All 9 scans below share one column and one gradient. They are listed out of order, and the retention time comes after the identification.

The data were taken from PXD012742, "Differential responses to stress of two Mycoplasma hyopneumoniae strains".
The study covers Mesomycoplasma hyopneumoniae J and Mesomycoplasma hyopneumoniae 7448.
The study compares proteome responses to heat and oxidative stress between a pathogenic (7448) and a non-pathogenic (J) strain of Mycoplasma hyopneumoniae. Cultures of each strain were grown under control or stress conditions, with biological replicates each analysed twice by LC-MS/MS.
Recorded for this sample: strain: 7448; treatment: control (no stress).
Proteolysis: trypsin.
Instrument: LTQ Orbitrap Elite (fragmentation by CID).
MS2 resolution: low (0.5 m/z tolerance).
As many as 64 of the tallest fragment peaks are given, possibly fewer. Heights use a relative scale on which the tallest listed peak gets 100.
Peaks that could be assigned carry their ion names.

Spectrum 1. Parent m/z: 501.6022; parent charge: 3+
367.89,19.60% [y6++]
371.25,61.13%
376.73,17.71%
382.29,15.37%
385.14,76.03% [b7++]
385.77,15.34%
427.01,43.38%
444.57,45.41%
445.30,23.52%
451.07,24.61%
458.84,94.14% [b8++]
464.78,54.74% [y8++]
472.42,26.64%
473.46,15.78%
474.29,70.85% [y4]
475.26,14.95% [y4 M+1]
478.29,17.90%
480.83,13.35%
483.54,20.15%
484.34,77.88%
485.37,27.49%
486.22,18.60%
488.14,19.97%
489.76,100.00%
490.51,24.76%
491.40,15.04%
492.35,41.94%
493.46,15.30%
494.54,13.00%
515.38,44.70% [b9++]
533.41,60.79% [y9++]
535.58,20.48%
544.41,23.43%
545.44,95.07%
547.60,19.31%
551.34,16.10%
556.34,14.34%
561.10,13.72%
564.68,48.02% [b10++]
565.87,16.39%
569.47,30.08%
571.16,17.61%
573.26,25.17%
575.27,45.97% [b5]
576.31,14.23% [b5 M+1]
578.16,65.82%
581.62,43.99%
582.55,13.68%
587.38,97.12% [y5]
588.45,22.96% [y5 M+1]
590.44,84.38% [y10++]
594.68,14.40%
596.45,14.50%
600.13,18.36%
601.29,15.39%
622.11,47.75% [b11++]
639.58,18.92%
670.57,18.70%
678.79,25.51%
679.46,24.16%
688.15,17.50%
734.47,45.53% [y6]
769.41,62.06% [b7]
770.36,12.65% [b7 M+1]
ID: (-17.03)-QLVNHGHFLVNNK
Estimated confidence: high
Retention time: 17.7 min

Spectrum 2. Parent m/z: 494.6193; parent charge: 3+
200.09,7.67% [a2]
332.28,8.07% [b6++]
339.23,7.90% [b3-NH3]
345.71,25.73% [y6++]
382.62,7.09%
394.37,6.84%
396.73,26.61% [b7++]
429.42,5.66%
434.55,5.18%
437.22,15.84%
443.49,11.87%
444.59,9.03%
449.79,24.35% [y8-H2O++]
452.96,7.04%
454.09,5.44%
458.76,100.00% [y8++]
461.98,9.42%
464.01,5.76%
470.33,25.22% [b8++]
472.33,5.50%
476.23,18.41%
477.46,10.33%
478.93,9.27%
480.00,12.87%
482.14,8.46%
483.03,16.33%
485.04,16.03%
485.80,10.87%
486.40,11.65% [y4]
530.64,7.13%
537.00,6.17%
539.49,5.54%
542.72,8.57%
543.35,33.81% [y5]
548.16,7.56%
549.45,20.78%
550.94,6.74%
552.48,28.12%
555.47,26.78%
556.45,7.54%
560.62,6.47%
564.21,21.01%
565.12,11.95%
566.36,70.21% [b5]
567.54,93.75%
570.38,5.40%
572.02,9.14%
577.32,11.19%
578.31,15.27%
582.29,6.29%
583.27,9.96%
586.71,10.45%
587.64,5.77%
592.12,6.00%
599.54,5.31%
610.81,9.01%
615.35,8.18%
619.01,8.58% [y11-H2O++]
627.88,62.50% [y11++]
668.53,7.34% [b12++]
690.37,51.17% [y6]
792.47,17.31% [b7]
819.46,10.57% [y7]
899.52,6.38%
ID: NLKPIPEFGPIEK
Estimated confidence: high
Retention time: 25.5 min

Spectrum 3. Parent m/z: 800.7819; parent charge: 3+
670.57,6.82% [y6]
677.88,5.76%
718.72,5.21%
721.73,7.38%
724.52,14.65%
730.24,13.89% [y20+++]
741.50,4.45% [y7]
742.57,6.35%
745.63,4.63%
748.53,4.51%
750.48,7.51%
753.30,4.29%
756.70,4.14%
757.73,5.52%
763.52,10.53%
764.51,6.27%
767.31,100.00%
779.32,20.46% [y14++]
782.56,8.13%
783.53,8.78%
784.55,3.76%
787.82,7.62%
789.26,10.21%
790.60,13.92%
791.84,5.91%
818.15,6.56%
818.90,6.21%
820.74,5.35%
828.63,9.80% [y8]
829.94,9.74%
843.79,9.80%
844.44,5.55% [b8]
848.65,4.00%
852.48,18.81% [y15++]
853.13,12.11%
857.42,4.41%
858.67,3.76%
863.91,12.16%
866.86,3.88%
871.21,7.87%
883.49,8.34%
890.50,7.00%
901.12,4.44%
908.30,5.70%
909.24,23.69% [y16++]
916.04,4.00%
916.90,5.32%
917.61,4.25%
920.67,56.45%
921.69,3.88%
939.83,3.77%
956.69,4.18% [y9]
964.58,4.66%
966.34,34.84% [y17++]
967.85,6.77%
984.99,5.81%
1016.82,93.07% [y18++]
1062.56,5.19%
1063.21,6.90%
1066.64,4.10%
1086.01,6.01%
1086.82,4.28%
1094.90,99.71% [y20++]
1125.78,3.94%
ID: IVGVTNLM(+15.99)DENEIKSALTPVLK
Estimated confidence: high
Retention time: 41.5 min

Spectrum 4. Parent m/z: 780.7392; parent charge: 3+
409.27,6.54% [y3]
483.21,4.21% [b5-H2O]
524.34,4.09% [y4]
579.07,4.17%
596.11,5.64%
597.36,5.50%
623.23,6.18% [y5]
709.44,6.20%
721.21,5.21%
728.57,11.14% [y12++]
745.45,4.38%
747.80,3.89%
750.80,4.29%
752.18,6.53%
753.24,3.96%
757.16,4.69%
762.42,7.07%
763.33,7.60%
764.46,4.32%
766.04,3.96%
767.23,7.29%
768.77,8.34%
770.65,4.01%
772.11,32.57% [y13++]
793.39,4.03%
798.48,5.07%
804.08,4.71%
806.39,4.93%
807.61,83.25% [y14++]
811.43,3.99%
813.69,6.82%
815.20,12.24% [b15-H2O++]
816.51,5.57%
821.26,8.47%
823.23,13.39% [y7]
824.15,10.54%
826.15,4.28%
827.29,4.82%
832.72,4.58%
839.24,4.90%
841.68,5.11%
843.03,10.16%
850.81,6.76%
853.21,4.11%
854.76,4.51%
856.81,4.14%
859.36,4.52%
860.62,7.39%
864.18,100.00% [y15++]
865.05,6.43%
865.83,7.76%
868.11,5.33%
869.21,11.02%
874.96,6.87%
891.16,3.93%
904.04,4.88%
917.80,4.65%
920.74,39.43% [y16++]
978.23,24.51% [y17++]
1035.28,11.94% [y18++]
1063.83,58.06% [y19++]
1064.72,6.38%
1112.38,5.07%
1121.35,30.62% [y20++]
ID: VDGNDLLASYEVIKEAVDYAR
Estimated confidence: high
Retention time: 56.6 min

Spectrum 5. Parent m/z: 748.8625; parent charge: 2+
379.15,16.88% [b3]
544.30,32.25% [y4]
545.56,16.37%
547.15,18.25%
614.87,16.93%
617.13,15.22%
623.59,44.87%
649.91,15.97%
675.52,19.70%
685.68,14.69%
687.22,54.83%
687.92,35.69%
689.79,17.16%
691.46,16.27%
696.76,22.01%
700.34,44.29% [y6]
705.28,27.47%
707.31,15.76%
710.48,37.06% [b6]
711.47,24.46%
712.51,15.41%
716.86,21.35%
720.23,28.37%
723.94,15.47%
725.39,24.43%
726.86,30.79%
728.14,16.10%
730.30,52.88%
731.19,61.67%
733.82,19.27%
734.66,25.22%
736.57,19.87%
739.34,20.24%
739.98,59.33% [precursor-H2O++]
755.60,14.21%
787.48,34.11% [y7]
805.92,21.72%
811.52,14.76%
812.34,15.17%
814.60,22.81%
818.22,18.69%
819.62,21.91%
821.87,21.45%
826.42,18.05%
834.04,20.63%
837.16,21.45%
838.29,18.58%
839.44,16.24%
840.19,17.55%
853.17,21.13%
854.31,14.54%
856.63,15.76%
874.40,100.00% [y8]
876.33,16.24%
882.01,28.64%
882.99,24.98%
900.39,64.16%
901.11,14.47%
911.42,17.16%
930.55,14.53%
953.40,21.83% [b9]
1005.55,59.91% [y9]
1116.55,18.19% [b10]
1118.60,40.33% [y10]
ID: SYQLMSSGVYSFK
Estimated confidence: high
Retention time: 32.9 min

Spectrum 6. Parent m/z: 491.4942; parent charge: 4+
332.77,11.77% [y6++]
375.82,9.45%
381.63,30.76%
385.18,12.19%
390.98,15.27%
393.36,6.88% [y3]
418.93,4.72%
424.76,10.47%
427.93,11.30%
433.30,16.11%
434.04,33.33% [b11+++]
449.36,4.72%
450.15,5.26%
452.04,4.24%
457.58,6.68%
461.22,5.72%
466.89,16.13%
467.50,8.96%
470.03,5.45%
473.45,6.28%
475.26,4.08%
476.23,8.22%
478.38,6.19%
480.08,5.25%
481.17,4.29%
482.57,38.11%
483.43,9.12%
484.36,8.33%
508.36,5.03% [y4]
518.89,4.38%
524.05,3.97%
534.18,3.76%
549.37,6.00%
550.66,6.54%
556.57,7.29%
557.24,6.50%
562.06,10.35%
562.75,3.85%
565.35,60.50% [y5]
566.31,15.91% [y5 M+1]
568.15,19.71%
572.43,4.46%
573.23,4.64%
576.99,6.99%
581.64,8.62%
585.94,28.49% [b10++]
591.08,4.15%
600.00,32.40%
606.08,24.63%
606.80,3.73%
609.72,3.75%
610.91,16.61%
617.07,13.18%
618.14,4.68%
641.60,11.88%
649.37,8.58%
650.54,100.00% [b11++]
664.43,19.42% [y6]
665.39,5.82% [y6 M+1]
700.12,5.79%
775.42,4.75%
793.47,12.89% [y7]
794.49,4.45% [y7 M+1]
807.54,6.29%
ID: FNTHDEKNLAEVGDFVK
Estimated confidence: high
Retention time: 24.3 min

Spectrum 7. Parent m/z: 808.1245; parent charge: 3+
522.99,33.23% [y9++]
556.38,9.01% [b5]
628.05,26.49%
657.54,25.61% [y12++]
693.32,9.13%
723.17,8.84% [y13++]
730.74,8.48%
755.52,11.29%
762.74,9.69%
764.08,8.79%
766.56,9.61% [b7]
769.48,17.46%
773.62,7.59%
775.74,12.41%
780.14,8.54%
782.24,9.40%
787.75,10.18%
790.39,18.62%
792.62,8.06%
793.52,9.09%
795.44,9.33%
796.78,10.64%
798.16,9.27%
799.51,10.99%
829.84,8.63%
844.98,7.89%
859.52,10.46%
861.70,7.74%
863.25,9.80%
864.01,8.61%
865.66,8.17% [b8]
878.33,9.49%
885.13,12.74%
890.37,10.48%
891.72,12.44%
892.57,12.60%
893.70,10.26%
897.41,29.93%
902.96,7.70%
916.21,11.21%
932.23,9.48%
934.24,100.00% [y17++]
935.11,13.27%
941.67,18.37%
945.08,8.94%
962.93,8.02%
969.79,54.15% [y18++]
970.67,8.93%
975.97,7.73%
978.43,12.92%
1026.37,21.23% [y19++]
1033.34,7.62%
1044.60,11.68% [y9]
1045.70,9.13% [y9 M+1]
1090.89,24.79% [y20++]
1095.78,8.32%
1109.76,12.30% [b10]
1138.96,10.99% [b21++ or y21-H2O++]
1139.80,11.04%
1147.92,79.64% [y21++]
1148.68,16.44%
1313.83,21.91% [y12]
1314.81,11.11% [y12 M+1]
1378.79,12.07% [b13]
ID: KNEIAPIVLMPGDPLRAEFIAK
Estimated confidence: high
Retention time: 41.8 min

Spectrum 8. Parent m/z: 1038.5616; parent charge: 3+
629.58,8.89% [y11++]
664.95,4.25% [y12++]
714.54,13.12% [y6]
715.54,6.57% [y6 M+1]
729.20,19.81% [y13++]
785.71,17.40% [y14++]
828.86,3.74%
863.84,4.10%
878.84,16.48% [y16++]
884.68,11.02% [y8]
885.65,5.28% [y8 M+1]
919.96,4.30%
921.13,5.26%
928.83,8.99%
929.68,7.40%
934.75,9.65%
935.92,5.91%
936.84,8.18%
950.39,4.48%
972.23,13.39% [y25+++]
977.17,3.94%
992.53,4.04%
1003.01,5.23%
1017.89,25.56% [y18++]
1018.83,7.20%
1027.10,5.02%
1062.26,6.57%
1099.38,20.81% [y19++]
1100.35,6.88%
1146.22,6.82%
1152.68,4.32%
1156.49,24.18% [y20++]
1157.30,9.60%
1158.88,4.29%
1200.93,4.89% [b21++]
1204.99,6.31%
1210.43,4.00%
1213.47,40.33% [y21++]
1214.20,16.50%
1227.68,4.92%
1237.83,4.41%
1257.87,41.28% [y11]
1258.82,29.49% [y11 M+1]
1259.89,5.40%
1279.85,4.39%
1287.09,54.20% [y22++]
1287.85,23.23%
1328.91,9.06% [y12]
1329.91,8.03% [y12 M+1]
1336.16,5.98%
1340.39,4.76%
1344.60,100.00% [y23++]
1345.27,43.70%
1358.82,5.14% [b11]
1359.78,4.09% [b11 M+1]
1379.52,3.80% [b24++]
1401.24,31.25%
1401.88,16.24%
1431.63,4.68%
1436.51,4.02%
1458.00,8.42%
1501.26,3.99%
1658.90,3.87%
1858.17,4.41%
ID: LSLLDFNNYYDGEIKAPEFGLPLFLPK
Estimated confidence: fairly high
Retention time: 67.7 min

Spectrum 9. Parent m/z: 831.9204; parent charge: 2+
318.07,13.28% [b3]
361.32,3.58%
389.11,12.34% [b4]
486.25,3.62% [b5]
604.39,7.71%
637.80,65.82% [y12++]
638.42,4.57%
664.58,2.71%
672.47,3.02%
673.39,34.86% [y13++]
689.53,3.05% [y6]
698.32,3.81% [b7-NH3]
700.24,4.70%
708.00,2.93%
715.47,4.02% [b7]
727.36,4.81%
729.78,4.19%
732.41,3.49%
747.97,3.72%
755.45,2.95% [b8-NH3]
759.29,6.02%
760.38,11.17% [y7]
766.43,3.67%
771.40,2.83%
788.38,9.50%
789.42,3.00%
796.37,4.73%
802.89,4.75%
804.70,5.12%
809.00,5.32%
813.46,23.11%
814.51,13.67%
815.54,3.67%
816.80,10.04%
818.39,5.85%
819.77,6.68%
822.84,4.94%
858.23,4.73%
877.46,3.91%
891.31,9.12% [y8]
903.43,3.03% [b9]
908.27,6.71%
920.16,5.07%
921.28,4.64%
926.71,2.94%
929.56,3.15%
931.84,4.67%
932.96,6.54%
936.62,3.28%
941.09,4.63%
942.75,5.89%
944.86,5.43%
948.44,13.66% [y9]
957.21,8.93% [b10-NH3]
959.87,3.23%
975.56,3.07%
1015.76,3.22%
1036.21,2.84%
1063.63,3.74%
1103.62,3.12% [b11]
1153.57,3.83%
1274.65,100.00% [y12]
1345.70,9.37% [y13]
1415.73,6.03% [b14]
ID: GFLAPNDGMAEQAITK
Estimated confidence: high
Retention time: 29.0 min